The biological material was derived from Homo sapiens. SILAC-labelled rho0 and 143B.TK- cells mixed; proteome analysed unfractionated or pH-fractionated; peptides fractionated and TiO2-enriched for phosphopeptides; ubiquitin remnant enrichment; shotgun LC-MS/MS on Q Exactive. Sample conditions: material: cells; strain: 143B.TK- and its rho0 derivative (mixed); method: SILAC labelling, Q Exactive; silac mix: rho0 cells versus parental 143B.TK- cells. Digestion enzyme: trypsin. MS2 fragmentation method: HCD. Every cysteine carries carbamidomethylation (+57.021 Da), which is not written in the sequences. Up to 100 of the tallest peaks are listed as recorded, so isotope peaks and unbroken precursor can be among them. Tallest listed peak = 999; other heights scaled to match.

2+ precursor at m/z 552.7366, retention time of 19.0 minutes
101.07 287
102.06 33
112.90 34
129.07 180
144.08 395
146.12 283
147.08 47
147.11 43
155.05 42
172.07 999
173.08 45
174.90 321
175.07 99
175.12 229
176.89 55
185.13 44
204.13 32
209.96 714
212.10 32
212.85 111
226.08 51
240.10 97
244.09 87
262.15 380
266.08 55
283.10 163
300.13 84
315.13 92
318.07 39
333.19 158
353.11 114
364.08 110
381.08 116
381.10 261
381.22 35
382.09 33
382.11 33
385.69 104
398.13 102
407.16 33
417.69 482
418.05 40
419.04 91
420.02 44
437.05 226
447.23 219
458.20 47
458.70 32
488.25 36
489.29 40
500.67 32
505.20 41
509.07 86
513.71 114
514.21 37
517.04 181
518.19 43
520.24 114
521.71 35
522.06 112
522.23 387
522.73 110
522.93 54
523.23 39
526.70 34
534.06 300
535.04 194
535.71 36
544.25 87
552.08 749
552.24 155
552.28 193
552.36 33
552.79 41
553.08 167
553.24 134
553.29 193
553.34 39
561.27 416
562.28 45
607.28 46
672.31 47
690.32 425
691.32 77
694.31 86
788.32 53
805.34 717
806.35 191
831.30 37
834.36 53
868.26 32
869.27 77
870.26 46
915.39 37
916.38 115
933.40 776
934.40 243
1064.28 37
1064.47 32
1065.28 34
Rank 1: [+43.0058]-QQDENNASR, 0.99
Modifications: carbamylation on the N-terminus | Matched intensity: 44% | Protein match: Serine/threonine-protein kinase 26 (STK26, Q9P289) | Protein positions: 366-374 | Protein's organism: Homo sapiens
Interpreted peaks: 101.07 Q immonium, 102.06 E immonium, 144.08 a1, 172.07 b1, 173.08 b1 iso1, 175.12 y1, 244.09 int QD, 262.15 y2, 283.10 b2-NH3, 300.13 b2, 333.19 y3, 398.13 b3-NH3, 447.23 y4, 458.20 y8-H2O 2+, 458.70 y8-H2O 2+ iso1, 544.25 y5-NH3, 561.27 y5, 562.28 y5 iso1, 672.31 y6-H2O, 690.32 y6, 691.32 y6 iso1, 788.32 y7-NH3, 805.34 y7, 806.35 y7 iso1, 915.39 y8-H2O, 916.38 y8-NH3, 933.40 y8, 934.40 y8 iso1